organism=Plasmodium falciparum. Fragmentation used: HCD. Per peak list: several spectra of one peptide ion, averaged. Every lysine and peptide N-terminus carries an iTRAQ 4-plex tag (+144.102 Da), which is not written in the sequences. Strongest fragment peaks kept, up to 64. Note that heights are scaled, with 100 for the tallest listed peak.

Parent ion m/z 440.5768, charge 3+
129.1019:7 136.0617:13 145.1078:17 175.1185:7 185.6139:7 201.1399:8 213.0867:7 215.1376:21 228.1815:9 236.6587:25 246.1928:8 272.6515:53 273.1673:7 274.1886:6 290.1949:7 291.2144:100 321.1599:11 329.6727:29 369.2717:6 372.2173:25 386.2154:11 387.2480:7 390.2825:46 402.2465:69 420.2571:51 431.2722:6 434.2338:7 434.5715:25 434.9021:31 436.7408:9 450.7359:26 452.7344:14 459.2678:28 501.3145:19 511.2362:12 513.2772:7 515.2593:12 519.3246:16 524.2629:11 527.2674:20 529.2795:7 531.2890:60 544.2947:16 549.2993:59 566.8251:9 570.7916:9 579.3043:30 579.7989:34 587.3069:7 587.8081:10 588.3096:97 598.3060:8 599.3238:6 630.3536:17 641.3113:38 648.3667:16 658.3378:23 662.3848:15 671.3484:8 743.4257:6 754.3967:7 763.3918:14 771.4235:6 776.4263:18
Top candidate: QRDNIEEK
P(correct): 99%
Calculated mass: 1318.7085 Da
Annotated peaks: 145.1078 -> tag ion | 215.1376 -> b2++ | 272.6515 -> b3++ | 273.1673 -> b1+ | 274.1886 -> y1-NH3+ | 291.2144 -> y1+ | 321.1599 -> b4-NH3++ | 329.6727 -> b4++ | 386.2154 -> b5++ | 402.2465 -> y2-H2O+ | 420.2571 -> y2+ | 434.5715 -> precursor-H2O+++ | 434.9021 -> precursor-NH3+++ | 450.7359 -> b6++ | 515.2593 -> b7++ | 527.2674 -> b3-NH3+ | 531.2890 -> y3-H2O+ | 544.2947 -> b3+ | 549.2993 -> y3+ | 641.3113 -> b4-NH3+ | 658.3378 -> b4+ | 662.3848 -> y4+ | 743.4257 -> a5+ | 754.3967 -> b5-NH3+ | 771.4235 -> b5+ | 776.4263 -> y5+